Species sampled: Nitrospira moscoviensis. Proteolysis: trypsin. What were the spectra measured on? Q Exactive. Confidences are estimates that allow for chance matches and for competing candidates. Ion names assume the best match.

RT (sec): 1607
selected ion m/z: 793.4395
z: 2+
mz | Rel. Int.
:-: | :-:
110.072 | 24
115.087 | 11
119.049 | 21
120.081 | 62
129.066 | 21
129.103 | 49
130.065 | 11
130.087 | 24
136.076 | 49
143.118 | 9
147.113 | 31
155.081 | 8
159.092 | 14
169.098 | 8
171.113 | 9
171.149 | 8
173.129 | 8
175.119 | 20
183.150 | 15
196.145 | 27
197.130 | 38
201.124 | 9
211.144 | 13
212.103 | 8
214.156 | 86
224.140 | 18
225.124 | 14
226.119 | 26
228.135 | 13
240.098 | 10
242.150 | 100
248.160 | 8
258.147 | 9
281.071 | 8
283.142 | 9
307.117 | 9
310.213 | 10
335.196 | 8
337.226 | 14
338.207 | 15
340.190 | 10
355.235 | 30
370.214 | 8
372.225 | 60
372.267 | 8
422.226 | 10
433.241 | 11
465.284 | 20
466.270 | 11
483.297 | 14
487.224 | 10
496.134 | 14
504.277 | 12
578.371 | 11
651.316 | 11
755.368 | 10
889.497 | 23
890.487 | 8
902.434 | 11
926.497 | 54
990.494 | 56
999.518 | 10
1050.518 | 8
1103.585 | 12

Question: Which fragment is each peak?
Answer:
129.103	y1-H2O
130.087	y1-NH3
147.113	y1
214.156	a2
224.140	b2-H2O
225.124	b2-NH3
242.150	b2
337.226	b3-H2O
338.207	b3-NH3
340.190	int PLE
355.235	b3
433.241	y5
465.284	b4-H2O
466.270	b4-NH3
483.297	b4
487.224	int PLEM(ox)
504.277	y6
578.371	b5-H2O
651.316	y7
926.497	y10-CH4SO
990.494	y10
1103.585	y11

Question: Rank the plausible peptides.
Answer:
  QIIQLPLEM(ox)AGATGK [very high]

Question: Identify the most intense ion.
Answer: Identity of m/z 242.150: b2 - the first 2 residues (QI), charge 1+.